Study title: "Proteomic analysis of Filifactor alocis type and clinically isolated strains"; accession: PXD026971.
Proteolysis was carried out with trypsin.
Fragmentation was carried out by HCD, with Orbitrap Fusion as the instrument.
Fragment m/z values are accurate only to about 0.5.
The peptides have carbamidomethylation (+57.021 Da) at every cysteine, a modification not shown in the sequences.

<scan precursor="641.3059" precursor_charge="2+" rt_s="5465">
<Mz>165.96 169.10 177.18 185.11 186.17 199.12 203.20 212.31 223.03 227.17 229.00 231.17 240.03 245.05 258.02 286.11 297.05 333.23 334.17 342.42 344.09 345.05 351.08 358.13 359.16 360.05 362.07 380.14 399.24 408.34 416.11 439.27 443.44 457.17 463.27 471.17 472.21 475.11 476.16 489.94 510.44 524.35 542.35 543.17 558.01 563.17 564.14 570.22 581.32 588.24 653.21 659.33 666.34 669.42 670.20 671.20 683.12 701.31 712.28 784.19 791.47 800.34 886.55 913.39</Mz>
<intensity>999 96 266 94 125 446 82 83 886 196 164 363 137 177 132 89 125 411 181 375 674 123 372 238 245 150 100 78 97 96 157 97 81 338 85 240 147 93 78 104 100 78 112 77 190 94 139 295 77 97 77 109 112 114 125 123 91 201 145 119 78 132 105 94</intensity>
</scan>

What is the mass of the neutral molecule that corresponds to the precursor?
Take the m/z, subtract 1.00728, multiply what remains by 2, and you get 1280.597 Da.

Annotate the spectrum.
165.96: y1
223.03: y2
351.08: y3
581.32: y5
712.28: y6
227.17: b2
471.17: b4
570.22: b5
701.31: b6
563.17: y5-H2O
564.14: y5-NH3
913.39: b8-H2O
199.12: a2

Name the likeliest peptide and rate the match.
- ILDEVMTEQGF (99%)

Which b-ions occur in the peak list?
b2, b4, b5 and b6.